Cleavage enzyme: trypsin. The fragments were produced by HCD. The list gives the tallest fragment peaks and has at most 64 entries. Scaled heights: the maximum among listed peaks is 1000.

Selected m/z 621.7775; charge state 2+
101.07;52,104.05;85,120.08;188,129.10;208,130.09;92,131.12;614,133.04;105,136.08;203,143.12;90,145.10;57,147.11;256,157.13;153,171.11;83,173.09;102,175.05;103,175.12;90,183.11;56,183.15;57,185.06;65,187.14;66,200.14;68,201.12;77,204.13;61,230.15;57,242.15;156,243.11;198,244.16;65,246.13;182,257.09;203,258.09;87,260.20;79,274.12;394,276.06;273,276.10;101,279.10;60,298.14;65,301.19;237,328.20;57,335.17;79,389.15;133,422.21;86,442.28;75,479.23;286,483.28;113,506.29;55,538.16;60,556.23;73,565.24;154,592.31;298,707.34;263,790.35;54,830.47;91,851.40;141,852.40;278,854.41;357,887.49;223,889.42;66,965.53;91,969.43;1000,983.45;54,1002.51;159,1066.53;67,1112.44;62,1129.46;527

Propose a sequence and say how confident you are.
  IC(cam)DFDLGSGMK [99%]

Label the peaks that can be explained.
104.05 M immonium, 120.08 F immonium, 129.10 y1-H2O+, 130.09 y1-NH3+, 133.04 C(cam) immonium, 143.12 int LG-CO, 147.11 y1+, 171.11 int LG, 246.13 a2+, 258.09 int SGM-H2O, 274.12 b2+, 276.06 int C(cam)D, 276.10 int SGM, 335.17 y3+, 389.15 b3+, 422.21 y4+, 479.23 y5+, 538.16 int C(cam)DFD, 556.23 y10-H2O++, 565.24 y10++, 592.31 y6+, 707.34 y7+, 854.41 y8+, 969.43 y9+, 1112.44 y10-NH3+, 1129.46 y10+

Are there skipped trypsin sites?
No missed sites.

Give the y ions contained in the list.
y1, y3, y4, y5, y6, y7, y8, y9 and y10.

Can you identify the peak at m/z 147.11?
The ion y1+ gives the peak at m/z 147.11; it corresponds to the last residue (K), charge 1+.

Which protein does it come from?
MAP kinase-interacting serine/threonine-protein kinase 1 (MKNK1, Q9BUB5), residues 230 to 240.